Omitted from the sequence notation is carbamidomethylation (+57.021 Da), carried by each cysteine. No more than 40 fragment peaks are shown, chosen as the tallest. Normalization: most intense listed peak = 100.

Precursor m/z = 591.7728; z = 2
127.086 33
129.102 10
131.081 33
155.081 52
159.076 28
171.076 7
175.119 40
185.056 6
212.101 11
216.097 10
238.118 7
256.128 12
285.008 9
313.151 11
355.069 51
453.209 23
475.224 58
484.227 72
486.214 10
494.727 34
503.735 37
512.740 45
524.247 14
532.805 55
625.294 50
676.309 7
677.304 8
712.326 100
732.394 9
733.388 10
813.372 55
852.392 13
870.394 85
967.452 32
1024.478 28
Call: SAGPGTSTAYDR - very high
Mods: none; Molecular formula: C48H75N15O20; Calculated monoisotopic mass: 1181.5313 Da; Precursor error: -0.2 ppm; Explained intensity: 80%; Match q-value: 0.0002; Protein match: Claudin-3 (CLDN3, Q95KM5); Location: 203-214
Fragment assignments: 127.086 is internal GP-CO, 131.081 is a_2, 155.081 is internal GP, 159.076 is b_2, 175.119 is y_1, 212.101 is internal GPG, 216.097 is b_3, 238.118 is internal PGT-H2O, 256.128 is internal PGT, 313.151 is b_4, 453.209 is y_3, 475.224 is y_9-H2O^2+, 484.227 is y_9^2+, 503.735 is y_10-H2O^2+, 512.740 is y_10^2+, 524.247 is y_4, 625.294 is y_5, 712.326 is y_6, 813.372 is y_7, 852.392 is y_8-H2O, 870.394 is y_8, 967.452 is y_9, 1024.478 is y_10

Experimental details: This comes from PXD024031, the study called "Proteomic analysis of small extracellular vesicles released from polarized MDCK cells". Sample organism: Canis lupus familiaris. The study asks whether polarized epithelial cells release distinct types of small extracellular vesicles from their apical and basolateral sides. Small extracellular vesicles were isolated from the conditioned media of polarized MDCK cells grown on culture inserts and analysed by shotgun proteomics. Conditions of this sample: strain: MDCK; material: small extracellular vesicles (100,000 g pellet) from conditioned medium; medium: culture medium without fetal bovine serum. Proteolysis: trypsin. Instrument = Q Exactive.